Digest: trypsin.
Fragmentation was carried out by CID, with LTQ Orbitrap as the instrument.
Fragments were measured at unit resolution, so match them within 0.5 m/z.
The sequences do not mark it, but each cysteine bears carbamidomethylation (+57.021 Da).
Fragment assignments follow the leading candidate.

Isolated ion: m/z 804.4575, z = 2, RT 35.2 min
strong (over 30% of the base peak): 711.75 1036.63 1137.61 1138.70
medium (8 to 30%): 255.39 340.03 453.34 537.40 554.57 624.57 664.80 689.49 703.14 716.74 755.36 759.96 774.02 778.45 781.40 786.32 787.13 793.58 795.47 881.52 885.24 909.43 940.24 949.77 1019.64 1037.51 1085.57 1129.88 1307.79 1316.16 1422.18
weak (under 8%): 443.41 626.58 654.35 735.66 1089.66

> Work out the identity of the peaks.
{"664.80": "y5", "793.58": "y6 +E", "949.77": "y8 +GV", "1036.63": "y9 +S", "1137.61": "y10 +T", "1307.79": "y12 +GL", "654.35": "y12(2+)", "1422.18": "y13 +N", "711.75": "y13(2+)", "1019.64": "y9-17", "453.34": "b5-18", "554.57": "b6-18", "1089.66": "b11-18", "443.41": "a5", "795.47": "precursor-18(2+)", "1037.51": "y9 M+1", "1138.70": "y10 M+1"}

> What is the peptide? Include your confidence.
SVNGLTSGVEYLLKK
Confidence: very high, 99%

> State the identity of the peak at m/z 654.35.
m/z: 654.35 | Ion: y12(2+) | Description: the last 12 residues (GLTSGVEYLLKK), charge 2+

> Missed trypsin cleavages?
The number of missed sites is 1: after K14.

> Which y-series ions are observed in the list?
y5, y6, y8, y9, y10, y12 and y13.

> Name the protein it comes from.
Dihydrolipoyl dehydrogenase (Q04933), residues 100 to 114.